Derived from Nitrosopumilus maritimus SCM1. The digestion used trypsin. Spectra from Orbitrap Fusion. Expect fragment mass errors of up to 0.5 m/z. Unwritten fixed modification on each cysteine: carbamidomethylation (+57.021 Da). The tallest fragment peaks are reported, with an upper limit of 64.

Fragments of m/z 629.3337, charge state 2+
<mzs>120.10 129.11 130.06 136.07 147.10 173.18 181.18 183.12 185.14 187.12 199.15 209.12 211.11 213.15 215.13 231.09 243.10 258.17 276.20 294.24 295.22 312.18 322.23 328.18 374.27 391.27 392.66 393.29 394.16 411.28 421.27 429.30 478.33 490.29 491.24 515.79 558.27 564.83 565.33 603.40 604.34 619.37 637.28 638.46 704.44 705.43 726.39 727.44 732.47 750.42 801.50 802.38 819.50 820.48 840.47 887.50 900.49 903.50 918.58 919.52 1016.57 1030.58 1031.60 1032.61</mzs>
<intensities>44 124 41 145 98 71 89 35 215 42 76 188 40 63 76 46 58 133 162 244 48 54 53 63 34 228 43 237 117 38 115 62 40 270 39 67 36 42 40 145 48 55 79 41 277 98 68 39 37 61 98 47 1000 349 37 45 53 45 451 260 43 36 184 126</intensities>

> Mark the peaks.
y1 +K 147.10
y2 +E 276.20
y3 +D 391.27
y4 +V 490.29
y5 +I 603.40
y6 +T 704.44
y7 +D 819.50
y8 +V 918.58
y9 +I 1031.60
y10²⁺ +P 564.83
y1-H2O 129.11
y2-H2O 258.17
y3-NH3 374.27
y7-H2O 801.50
y8-H2O 900.49
b2-H2O 209.12
b3-H2O 322.23
b4-H2O 421.27
b6-H2O 637.28
b7-H2O 750.42
a2 199.15
a3 312.18
a4 411.28
y4 13C 491.24
y5 13C 604.34
b6-H2O 13C 638.46
y6 13C 705.43
y7 13C 820.48
y8 13C 919.52
y9 13C 1032.61

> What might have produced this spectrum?
1) EPIVDTIVDEK (very strong)

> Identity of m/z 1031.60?
Ion y9 is the peak at m/z 1031.60: the last 9 residues (IVDTIVDEK), charge 1+.

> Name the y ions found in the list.
y1, y2, y3, y4, y5, y6, y7, y8, y9 and y10.

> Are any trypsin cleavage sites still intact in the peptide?
There are none.

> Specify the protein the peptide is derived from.
Heat shock protein HSP20 (Nmar_0010, A9A501), residues 72 to 82.